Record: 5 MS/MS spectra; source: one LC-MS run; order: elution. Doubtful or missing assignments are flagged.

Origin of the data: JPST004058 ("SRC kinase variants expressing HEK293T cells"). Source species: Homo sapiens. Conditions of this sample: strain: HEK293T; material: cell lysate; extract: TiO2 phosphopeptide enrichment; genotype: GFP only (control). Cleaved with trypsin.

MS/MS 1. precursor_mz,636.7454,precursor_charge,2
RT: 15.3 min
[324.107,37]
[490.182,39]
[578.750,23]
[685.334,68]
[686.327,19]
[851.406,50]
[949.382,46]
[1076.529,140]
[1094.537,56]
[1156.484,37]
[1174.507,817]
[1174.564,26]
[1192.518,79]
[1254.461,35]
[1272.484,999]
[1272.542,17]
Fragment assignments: 1272.484: prec; 685.334: y5; 851.406: y7-H3PO4; 949.382: y7; 490.182: b4-H3PO4; 324.107: b2
Candidate: RS[+79.9663]PS[+79.9663]PYYSR
ID confidence: 90%
Monoisotopic mass: 1271.4737 Da; Precursor neutral mass: 1271.476 Da

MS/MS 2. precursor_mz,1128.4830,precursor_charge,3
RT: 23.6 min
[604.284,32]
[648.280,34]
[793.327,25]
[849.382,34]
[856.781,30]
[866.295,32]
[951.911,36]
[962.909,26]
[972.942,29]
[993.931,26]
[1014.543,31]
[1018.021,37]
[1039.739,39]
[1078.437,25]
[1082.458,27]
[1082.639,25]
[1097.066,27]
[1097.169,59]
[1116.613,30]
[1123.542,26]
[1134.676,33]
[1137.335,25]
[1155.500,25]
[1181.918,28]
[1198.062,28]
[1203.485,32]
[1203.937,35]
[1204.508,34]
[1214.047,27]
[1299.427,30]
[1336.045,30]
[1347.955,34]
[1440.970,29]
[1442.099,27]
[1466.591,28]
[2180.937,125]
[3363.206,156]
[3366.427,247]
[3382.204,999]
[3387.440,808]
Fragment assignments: 2180.937: y21; 1203.485: b10; 1082.458: y21-NH3^2; 993.931: b18^2
Candidate: REESPM[+15.9949]DVDQPSPSAQDTQSIASDGT[+79.9663]PQGEK
ID confidence: 25%
Close rivals: REESPM[+15.9949]DVDQPSPSAQDTQSIAS[+79.9663]DGTPQGEK (confidence 15%); REESPM[+15.9949]DVDQPSPSAQDTQS[+79.9663]IASDGTPQGEK (confidence 10%); REESPM[+15.9949]DVDQPS[+79.9663]PSAQDTQSIASDGTPQGEK (confidence 5%); anything else (confidence 45%)
Positional isomers that this scan does not fully resolve.
Precursor neutral mass: 3382.427 Da

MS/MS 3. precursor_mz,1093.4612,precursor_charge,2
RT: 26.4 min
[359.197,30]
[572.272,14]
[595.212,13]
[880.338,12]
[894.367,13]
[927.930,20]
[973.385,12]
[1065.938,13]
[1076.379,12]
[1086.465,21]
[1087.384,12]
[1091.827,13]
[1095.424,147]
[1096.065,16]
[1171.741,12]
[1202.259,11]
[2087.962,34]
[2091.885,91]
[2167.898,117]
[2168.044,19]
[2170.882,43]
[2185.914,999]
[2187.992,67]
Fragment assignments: 2185.914: prec; 359.197: y3
Candidate: ELSQC[+57.0215]NC[+57.0215]IDLSKS[+79.9663]PDPDK
ID confidence: 45%
Close rivals: ELSQC[+57.0215]NC[+57.0215]IDLS[+79.9663]KSPDPDK (confidence 10%); ELS[+79.9663]QC[+57.0215]NC[+57.0215]IDLSKSPDPDK (confidence 5%); anything else (confidence 40%)
Positional isomers that this scan does not fully resolve.
Precursor neutral mass: 2184.908 Da

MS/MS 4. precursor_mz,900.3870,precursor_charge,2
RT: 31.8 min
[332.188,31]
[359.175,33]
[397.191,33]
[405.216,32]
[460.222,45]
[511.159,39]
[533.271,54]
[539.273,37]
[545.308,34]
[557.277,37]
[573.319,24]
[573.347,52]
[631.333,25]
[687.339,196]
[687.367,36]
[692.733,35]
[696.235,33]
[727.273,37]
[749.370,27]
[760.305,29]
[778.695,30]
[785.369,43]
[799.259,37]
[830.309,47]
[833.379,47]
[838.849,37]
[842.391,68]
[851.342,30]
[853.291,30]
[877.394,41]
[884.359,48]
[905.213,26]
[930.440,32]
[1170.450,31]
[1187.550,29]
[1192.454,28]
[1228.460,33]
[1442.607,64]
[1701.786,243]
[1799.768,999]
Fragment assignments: 1799.768: prec; 687.339: y6; 533.271: y4; 460.222: b4; 359.175: b3; 405.216: y3; 1170.450: y10
Candidate: NPFTLGDS[+79.9663]SNPGQTER
ID confidence: 45%
Close rivals: NPFTLGDSS[+79.9663]NPGQTER (confidence 40%)
Positional isomers that this scan does not fully resolve.
Species: Homo sapiens; Precursor neutral mass: 1798.759 Da

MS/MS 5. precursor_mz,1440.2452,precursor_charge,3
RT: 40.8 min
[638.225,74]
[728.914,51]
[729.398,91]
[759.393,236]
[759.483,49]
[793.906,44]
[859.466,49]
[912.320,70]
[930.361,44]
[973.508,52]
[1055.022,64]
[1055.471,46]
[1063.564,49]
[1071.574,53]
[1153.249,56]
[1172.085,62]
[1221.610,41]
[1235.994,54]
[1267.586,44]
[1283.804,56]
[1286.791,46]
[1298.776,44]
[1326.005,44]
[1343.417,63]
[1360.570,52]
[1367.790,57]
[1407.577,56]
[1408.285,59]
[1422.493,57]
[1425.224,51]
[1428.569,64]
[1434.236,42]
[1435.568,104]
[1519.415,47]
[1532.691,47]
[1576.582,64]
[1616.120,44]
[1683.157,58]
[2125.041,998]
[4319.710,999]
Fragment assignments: 2125.041: y20; 759.393: y7; 1407.577: prec-H3PO4^3; 1071.574: y10; 1434.236: prec-H2O^3
Candidate: DETEY[+79.9663]EY[+79.9663]SGSEEEEEEVPEQEGEPSSIVNVPGESTLR
ID confidence: 15%
Close rivals: DETEYEYS[+79.9663]GS[+79.9663]EEEEEEVPEQEGEPSSIVNVPGESTLR (confidence 15%); DETEYEY[+79.9663]S[+79.9663]GSEEEEEEVPEQEGEPSSIVNVPGESTLR (confidence 5%); DETEYEY[+79.9663]SGS[+79.9663]EEEEEEVPEQEGEPSSIVNVPGESTLR (confidence 5%); anything else (confidence 60%)
Positional isomers that this scan does not fully resolve.
Precursor neutral mass: 4317.714 Da